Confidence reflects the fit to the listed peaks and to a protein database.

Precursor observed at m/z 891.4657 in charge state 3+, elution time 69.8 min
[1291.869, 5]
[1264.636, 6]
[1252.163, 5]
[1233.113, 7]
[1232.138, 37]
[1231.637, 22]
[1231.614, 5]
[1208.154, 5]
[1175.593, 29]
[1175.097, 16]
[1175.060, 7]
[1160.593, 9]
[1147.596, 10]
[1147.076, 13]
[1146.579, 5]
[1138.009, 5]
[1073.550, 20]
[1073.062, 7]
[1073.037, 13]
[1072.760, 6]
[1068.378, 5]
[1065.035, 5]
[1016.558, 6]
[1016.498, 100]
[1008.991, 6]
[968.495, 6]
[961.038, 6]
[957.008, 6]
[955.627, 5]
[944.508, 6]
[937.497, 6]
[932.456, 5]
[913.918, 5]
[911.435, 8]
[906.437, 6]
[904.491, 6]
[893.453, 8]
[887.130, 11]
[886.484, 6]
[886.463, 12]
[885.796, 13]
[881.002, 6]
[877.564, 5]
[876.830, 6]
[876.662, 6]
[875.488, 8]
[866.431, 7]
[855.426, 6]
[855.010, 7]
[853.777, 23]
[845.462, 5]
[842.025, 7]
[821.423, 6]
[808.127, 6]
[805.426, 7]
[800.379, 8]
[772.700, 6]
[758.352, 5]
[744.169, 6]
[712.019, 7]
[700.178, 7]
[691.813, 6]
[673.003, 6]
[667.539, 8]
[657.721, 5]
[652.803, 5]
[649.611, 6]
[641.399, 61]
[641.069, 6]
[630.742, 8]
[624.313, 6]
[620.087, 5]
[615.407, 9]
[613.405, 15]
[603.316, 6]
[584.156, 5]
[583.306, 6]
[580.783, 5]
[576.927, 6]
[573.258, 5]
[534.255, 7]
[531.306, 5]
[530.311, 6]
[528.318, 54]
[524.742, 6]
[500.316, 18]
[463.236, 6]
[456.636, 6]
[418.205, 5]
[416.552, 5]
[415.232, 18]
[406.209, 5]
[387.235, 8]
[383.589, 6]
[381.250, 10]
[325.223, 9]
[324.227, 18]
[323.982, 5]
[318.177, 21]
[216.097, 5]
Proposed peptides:
  IPIGFIPLGETSSLSH[Carbamidomethyl]TLFAESGNK - 65%
Peak assignments: 318.177 (y(3)), 534.255 (y(5)), 580.783 (y(10)++), 624.313 (y(11)++), 911.435 (y(17)++), 1016.498 (y(19)++), 1073.037 (y(20)++), 1146.579 (y(21)++), 1175.097 (y(22)++), 1231.637 (y(23)++), 821.423 (y(23)+++), 853.777 (y(24)+++), 324.227 (b(3)), 381.250 (b(4)), 528.318 (b(5)), 641.399 (b(6)), 904.491 (b(17)++), 961.038 (b(18)++), 613.405 (a(6)), 885.796 (p-NH3+++), 415.232 (internal PIGF), 1147.076 (y(21)++ M+1), 1175.593 (y(22)++ M+1), 1232.138 (y(23)++ M+1)

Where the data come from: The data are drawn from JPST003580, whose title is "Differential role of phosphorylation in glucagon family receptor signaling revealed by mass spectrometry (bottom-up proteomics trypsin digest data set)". The sample derives from Homo sapiens. The sample: strain: FreeStyle 293-F; material: cells; treatment: biotinylated GCGR agonist; dose: 1 µM; time: 10 min. Proteolysis: trypsin.